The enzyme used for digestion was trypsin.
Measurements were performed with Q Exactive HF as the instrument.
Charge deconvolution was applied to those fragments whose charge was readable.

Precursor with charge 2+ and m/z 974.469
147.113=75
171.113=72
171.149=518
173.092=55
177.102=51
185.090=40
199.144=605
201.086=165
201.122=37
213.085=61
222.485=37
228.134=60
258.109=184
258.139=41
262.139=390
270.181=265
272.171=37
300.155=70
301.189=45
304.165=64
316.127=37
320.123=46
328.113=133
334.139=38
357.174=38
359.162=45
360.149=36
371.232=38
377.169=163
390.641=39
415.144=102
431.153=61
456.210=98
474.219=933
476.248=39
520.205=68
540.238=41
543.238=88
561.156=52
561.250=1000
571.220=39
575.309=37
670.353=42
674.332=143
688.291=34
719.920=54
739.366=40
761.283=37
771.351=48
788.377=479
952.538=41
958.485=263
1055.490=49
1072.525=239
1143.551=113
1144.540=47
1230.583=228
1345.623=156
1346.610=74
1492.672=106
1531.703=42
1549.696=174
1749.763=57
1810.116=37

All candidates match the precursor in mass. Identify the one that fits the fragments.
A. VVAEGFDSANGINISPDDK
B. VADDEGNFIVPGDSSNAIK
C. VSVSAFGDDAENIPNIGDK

Option A, VVAEGFDSANGINISPDDK.

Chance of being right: 0.99
Fragment annotation: 147.11: y(1) +K | 262.14: y(2) +D | 377.17: y(3) +D | 474.22: y(4) +P | 561.25: y(5) +S | 674.33: y(6) +I | 788.38: y(7) +N | 958.49: y(9) +GI | 1072.53: y(10) +N | 1143.55: y(11) +A | 1230.58: y(12) +S | 1345.62: y(13) +D | 1492.67: y(14) +F | 1549.70: y(15) +G | 199.14: b(2) +VV | 270.18: b(3) +A | 456.21: y(4)-H2O | 543.24: y(5)-H2O | 771.35: y(7)-NH3 | 1055.49: y(10)-NH3 | 1531.70: y(15)-H2O | 171.15: a(2) | 171.11: int(VA) | 173.09: int(AE-CO) | 185.09: int(SP) | 201.09: int(AE) | 201.12: int(IS) | 213.09: int(PD) | 228.13: int(IN) | 258.11: int(AEG) | 300.16: int(VAE) | 316.13: int(EGF-H2O) | 320.12: int(GFD) | 328.11: int(PDD) | 334.14: int(EGF) | 357.17: int(VAEG) | 415.14: int(SPDD)